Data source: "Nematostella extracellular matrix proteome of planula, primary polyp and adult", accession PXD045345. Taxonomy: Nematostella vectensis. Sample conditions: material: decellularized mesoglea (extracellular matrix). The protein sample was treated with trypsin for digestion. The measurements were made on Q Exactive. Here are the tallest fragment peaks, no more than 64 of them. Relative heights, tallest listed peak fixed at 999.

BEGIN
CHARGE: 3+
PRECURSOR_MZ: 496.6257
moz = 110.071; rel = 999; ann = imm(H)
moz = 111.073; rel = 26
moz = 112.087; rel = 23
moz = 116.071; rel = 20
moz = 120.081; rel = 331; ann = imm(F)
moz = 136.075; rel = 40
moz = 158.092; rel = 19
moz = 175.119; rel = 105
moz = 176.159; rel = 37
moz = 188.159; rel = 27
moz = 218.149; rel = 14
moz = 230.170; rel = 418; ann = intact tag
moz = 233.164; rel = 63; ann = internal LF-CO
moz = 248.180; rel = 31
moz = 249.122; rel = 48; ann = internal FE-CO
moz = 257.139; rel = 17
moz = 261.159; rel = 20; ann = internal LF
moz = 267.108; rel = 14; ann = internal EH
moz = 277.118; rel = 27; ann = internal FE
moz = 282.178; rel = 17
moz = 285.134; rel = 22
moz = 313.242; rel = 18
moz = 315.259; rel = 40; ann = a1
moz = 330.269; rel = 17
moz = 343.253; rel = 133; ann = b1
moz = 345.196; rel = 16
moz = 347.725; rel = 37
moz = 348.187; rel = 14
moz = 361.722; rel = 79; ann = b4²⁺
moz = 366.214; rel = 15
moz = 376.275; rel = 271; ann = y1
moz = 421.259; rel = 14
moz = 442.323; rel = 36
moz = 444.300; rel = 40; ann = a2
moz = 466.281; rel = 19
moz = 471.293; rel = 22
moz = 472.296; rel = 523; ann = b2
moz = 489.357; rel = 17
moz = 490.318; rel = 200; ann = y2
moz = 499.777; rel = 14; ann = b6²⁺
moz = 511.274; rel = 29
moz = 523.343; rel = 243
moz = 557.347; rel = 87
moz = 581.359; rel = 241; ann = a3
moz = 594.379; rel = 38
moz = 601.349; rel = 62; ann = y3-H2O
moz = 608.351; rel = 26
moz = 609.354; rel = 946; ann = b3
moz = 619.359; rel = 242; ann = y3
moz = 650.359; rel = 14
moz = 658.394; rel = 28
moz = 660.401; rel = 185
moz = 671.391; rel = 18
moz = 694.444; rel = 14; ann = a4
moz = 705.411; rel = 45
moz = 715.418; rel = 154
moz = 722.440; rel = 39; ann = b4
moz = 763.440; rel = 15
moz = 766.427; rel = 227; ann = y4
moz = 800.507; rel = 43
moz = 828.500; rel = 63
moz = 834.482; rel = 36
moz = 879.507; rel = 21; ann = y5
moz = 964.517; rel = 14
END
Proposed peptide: [TMT6plex]-LEHLFENK[TMT6plex]
Estimated probability: 99%
Runners-up: none
Mods: a TMT 6/10/11-plex tag on the N-terminus and a TMT 6/10/11-plex tag on K8
Theoretical neutral mass: 1486.8550 Da
Bonds covered: 7 of 7
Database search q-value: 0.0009
Observed mass: 1486.855 Da